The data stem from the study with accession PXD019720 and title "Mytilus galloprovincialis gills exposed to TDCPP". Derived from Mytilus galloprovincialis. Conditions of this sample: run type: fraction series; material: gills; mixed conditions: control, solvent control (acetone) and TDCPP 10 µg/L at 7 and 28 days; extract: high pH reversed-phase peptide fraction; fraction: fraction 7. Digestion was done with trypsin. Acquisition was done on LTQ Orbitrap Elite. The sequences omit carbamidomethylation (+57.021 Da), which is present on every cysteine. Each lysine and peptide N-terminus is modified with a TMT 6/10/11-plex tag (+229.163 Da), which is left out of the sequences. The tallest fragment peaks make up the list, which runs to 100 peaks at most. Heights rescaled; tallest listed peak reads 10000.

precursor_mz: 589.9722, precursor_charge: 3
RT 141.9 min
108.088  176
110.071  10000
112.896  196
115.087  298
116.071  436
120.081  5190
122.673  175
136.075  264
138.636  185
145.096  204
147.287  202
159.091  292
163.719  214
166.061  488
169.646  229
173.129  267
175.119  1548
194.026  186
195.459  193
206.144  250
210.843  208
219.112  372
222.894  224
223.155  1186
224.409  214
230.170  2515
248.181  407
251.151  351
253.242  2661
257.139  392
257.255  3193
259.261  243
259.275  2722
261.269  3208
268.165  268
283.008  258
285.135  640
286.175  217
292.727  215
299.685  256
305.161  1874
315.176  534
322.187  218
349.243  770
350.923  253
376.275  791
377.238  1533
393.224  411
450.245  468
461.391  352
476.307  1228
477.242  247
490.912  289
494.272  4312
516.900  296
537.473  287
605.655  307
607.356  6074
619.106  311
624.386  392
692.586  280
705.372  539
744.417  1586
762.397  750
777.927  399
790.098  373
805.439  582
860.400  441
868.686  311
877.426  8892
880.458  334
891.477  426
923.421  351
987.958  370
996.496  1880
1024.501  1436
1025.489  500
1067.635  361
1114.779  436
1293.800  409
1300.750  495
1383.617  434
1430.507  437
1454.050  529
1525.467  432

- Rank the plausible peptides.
  FVDNGDFHITAFR - 0.99

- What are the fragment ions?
  y1 175.119, y2 322.187, y3 393.224, y4 494.272, y5 607.356, y6 744.417, y7 891.477, b1 377.238, b2 476.307, b4 705.372, b5 762.397, b6 877.426, b7 1024.501, y2-NH3 305.161, y4-NH3 477.242, b6-NH3 860.400, a1 349.243, a7 996.496, int(AF) 219.112, int(HI-CO) 223.155, int(HI) 251.151, int(FH-CO) 257.139, int(ITA-H2O) 268.165, int(FH) 285.135, int(ITA) 286.175, imm. H 110.071, imm. F 120.081, tag ion 230.170

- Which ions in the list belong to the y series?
  y1, y2, y3, y4, y5, y6 and y7.

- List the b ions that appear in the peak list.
  b1, b2, b4, b5, b6 and b7.